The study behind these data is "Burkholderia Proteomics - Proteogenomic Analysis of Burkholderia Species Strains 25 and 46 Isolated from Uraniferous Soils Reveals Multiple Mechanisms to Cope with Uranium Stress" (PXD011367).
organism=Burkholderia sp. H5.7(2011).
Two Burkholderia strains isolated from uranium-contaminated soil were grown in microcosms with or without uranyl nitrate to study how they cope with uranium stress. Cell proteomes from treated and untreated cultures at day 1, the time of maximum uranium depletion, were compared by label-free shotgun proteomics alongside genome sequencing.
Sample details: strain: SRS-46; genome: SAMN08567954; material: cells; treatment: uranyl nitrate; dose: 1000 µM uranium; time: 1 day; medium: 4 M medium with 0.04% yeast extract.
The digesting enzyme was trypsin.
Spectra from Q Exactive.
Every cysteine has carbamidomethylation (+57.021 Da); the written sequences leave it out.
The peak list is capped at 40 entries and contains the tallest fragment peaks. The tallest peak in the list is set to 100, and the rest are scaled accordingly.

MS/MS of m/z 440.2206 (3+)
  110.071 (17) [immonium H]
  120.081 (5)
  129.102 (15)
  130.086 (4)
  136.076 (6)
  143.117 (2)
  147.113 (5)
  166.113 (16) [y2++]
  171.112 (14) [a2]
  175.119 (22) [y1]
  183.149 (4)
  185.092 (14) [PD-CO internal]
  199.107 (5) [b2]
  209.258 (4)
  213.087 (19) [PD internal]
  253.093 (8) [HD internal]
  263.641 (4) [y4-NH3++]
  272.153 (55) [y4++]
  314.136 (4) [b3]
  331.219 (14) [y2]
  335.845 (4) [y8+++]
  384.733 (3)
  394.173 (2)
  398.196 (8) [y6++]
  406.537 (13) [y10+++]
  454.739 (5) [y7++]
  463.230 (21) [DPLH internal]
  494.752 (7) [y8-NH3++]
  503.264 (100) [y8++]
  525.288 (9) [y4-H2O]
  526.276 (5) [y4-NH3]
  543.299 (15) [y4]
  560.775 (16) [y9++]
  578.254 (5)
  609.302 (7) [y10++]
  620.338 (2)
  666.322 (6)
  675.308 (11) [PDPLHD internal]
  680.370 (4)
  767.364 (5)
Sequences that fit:
  TPDPLHDPDRR (confidence 0.99)
Modified residues: none | Molecular formula: C55H87N19O19 | Theoretical neutral mass: 1317.6426 Da | Precursor mass error: -2.0 ppm | Bonds covered: 8 of 10 | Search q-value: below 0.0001 | Order taken from the database: H6-D7, P8-D9